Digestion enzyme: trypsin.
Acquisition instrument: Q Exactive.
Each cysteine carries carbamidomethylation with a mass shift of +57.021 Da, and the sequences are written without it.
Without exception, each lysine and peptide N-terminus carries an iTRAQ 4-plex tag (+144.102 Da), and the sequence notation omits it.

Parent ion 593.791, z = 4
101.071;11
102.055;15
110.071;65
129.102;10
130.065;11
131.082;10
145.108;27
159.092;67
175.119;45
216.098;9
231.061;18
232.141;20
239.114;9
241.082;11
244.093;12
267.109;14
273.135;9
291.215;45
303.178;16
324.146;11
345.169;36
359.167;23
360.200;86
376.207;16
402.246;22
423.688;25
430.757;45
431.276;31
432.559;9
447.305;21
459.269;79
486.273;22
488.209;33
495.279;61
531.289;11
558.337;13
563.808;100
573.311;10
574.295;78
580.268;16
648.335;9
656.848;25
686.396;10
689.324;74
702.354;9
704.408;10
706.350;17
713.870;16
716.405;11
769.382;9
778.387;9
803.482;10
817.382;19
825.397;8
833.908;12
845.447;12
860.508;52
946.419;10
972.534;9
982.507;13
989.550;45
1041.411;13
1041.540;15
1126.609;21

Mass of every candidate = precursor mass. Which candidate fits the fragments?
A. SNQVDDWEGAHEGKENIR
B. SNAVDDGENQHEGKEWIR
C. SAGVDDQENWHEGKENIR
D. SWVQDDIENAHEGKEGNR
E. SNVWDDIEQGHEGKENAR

Candidate C.

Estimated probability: 99%
Assignments: {"Q immonium": 101.071, "E immonium": 102.055, "H immonium": 110.071, "tag ion": 145.108, "W immonium": 159.092, "y1+": 175.119, "internal DQ-CO": 216.098, "internal DD": 231.061, "b1+": 232.141, "internal HE-CO": 239.114, "internal DQ": 244.093, "internal HE": 267.109, "b2+": 303.178, "internal WH": 324.146, "b3+": 360.200, "y8+++": 376.207, "y3+": 402.246, "y6++": 430.757, "a4+": 431.276, "b4+": 459.269, "y7-H2O++": 486.273, "y7++": 495.279, "y4+": 531.289, "y8++": 563.808, "internal GKEN": 573.311, "b5+": 574.295, "y9-NH3++": 648.335, "y9++": 656.848, "b6+": 689.324, "y10++": 713.870, "y11-H2O++": 769.382, "y11++": 778.387, "y5+": 803.482, "b7+": 817.382, "y12-NH3++": 833.908, "y6+": 860.508, "b8+": 946.419, "y7+": 989.550, "y8+": 1126.609}